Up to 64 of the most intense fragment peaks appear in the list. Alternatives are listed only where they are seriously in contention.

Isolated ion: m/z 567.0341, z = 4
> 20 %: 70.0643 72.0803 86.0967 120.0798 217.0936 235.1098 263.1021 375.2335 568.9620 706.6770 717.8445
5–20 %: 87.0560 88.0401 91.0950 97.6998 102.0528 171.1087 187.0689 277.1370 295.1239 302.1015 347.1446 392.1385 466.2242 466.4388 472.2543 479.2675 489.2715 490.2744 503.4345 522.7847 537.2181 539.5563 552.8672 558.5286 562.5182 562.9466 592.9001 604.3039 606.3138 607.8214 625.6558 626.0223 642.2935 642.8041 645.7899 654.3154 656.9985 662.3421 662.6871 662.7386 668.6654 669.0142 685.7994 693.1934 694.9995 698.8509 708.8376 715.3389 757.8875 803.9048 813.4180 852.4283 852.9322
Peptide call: FDEGLPPILTALEVQDNSIR with a calcium ion in place of two protons (+37.947 Da); the site is not settled, 40%; something else, 60%
Precursor neutral mass: 2264.107 Da
Peak labels: {"375.2335": "y3", "489.2715": "y4", "604.3039": "y5", "642.2935": "y11++", "698.8509": "y12++", "803.9048": "y14++", "852.4283": "y15++", "263.1021": "b2", "392.1385": "b3", "472.2543": "y4-NH3", "715.3389": "y6-NH3", "813.4180": "y7-H2O", "235.1098": "a2", "562.5182": "precursor-H2O++++", "187.0689": "EG internal", "70.0643": "immonium P", "72.0803": "immonium V", "86.0967": "immonium L/I", "87.0560": "immonium N", "88.0401": "immonium D", "102.0528": "immonium E", "120.0798": "immonium F", "852.9322": "y15++ 13C"}

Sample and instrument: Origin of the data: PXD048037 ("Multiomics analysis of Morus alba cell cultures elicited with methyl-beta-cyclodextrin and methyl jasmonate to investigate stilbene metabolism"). Organism: Morus alba. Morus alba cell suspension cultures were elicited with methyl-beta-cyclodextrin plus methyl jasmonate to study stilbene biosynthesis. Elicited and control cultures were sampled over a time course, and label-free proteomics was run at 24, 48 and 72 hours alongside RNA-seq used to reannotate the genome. Experimental condition: material: suspension culture cells; extract: total protein, phenol extraction, tryptic digest. Digest: trypsin. Instrument: 6550 iFunnel Q-TOF LC/MS; fragmentation: CID.